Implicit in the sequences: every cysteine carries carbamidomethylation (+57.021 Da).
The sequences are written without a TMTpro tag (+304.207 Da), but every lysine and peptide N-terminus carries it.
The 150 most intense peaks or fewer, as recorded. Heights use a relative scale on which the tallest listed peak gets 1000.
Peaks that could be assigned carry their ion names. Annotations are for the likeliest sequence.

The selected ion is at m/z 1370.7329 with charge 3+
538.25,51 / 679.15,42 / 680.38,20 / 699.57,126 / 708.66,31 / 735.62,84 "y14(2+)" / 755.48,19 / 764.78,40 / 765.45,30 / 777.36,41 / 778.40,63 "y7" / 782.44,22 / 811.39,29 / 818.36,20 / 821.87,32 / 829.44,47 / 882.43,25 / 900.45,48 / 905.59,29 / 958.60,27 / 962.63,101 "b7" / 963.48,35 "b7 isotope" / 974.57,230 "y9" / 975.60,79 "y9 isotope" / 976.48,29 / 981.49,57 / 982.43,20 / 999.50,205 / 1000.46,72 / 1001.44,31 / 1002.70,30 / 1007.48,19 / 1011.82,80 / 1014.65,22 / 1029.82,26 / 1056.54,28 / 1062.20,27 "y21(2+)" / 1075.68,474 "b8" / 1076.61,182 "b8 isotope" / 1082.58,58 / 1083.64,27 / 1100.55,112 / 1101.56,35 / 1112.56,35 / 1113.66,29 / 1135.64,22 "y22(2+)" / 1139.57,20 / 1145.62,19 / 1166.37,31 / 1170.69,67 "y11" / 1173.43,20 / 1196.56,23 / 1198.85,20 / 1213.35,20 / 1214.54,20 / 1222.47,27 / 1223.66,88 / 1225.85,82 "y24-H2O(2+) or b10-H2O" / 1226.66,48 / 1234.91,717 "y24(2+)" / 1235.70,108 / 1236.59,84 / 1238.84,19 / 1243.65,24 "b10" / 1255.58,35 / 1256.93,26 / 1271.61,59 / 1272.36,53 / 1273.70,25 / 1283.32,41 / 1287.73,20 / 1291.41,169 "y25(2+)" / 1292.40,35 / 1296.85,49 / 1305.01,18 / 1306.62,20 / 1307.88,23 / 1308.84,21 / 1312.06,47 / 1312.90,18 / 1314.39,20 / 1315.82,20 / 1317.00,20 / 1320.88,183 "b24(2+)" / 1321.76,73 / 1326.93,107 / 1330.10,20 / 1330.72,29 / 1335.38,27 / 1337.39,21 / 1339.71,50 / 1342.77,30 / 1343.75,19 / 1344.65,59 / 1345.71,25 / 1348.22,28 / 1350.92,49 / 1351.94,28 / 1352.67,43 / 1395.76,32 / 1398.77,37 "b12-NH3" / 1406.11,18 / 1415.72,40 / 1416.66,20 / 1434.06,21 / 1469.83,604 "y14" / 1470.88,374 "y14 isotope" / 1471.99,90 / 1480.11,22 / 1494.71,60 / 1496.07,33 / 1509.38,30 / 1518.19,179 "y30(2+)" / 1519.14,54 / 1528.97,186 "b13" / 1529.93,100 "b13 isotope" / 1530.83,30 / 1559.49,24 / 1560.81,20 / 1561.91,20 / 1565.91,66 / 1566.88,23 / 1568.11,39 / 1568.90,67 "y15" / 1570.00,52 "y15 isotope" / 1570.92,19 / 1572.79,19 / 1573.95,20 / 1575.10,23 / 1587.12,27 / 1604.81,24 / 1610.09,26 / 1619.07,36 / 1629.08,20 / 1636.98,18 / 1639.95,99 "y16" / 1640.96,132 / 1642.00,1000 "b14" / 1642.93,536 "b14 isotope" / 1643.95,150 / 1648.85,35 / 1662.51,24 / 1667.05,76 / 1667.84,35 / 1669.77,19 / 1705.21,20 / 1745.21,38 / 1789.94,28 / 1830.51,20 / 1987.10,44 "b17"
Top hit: AMQAAGQIPATALLPTM(ox)TPDGLAVTPTPVPVVGSQMTR via the M+1 peak
Certainty: 85%
Modifications: oxidation on M17 | Chemical formula: C173[13C]7H303N45[15N]2O55S3 | Calculated mass: 4108.1695 Da | Intensity explained: 55% | Source protein: Splicing factor U2AF 65 kDa subunit (U2AF2, P26368) | Protein positions: 109-146 | Protein's organism: Homo sapiens | Residues whose order the peaks leave open: A1-Q7, P9-A10, T11-L13, P15-T16, T18-L22, T25-T27, P28-V29, P30-V31, V32-R38

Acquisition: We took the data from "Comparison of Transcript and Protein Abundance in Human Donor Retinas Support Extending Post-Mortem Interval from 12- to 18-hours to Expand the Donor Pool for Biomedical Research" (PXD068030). The biological material was derived from Homo sapiens. Experimental condition: material: retina (macular punch inferior to fovea); mixed in multiplex: post-mortem interval 12 h and 18 h, 7 donors; fraction: high pH fraction 30% acetonitrile. Digestion protease: trypsin. The spectra come from Orbitrap Eclipse, and fragmentation was by CID. Expect fragment mass errors of up to 0.5 m/z.